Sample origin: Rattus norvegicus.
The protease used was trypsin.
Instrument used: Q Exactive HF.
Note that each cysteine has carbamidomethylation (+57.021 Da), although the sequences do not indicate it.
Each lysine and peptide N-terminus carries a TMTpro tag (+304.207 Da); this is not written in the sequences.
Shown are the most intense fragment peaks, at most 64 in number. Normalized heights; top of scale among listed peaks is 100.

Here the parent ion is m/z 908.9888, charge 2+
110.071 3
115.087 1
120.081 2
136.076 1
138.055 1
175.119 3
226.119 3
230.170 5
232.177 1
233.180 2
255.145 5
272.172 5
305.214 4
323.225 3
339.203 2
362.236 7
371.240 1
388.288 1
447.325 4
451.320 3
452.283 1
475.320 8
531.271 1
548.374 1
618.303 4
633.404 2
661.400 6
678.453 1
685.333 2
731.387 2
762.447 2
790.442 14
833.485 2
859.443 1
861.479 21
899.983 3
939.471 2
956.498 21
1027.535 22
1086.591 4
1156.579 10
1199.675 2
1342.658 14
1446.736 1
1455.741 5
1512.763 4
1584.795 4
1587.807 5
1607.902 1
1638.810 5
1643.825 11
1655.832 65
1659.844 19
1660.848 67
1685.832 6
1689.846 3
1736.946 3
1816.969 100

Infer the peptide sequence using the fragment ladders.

Precursor record: m/z 908.9888 | charge 2+ | neutral mass 1815.963 Da.

y series read C-terminus first; origin at water plus a proton (19.018):
y1 175.119: +156.101 = R
y2 272.172: +97.053 = P
y3 371.240: +99.068 = V
y4 531.271: +160.031 = C(+57.02)
y5 618.303: +87.032 = S
y6 731.387: +113.084 = L/I
y7 859.443: +128.056 = Q
y8 956.498: +97.055 = P
y9 1027.535: +71.037 = A
y10 1156.579: +129.044 = E
y11 1342.658: +186.079 = W
y12 1455.741: +113.083 = L/I
From the final y ion to the whole peptide (MH+): 361.23 = G with the terminal +304.21

b series, read from the N-terminus, beginning at a proton (1.007):
b1 362.236: +361.229 = G with the terminal +304.21
b2 475.320: +113.084 = L/I
b3 661.400: +186.080 = W
b4 790.442: +129.042 = E
b5 861.479: +71.037 = A
b7 1086.591: +225.112 = a gap that fits P + Q (order open)
b8 1199.675: +113.084 = L/I
b10 1446.736: +247.061 = a gap that fits C(+57.02) + S (order open)
What is left from the last b ion to MH+ less water: 352.22 = a gap (residues unknown)

Assigned peptide GLWEAPQISCVPR, theoretical mass 1815.963 Da. Telling L from I takes more than these masses.

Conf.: secure, 99%
Peak identities:
- y1, 175.119
- y2-NH3, 255.145
- y2, 272.172
- cleaved tag, 305.214
- int PQI, 339.203
- b1, 362.236
- y3, 371.240
- a2, 447.325
- b2, 475.320
- y4, 531.271
- y5, 618.303
- a3, 633.404
- b3, 661.400
- int PQISCV, 685.333
- y6, 731.387
- a4, 762.447
- b4, 790.442
- a5, 833.485
- y7, 859.443
- b5, 861.479
- p-H2O²⁺, 899.983
- y8-NH3, 939.471
- y8, 956.498
- y9, 1027.535
- b7, 1086.591
- y10, 1156.579
- b8, 1199.675
- y11, 1342.658
- b10, 1446.736
- y12, 1455.741
- p, 1816.969